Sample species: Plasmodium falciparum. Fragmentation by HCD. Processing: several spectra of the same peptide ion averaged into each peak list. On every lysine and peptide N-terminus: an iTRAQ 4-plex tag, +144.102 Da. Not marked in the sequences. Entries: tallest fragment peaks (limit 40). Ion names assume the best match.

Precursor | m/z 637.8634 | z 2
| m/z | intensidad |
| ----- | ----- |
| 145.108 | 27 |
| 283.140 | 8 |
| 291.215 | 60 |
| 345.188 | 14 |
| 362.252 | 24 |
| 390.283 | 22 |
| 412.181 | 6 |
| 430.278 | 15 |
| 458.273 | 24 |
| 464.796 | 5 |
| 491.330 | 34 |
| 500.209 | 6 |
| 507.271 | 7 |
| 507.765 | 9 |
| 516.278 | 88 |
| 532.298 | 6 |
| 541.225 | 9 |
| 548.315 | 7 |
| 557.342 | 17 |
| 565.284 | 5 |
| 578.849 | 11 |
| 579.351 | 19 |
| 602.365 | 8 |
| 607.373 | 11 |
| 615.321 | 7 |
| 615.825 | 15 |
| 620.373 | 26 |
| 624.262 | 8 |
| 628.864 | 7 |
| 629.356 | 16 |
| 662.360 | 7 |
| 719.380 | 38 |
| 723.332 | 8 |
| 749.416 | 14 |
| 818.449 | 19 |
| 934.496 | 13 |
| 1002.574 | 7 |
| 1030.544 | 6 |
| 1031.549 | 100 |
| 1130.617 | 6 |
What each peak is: 145.108 intact tag; 283.140 internal-PGQ; 291.215 y1; 390.283 y2; 412.181 internal-PGQE; 491.330 y3; 507.271 y8-H2O^2; 507.765 y8-NH3^2; 516.278 y8^2; 541.225 internal-PGQEE; 602.365 y4-H2O; 620.373 y4; 628.864 precursor-H2O^2; 749.416 y5; 934.496 y7; 1031.549 y8
Ranked matches:
1. VPGQEETVK	almost certain
Mods: only the fixed ones; Chemical formula: C50[13C]6H95N13[15N]2O18; Monoisotopic mass: 1273.7122 Da; Matched intensity: 59%; Order taken from the database: G3-Q4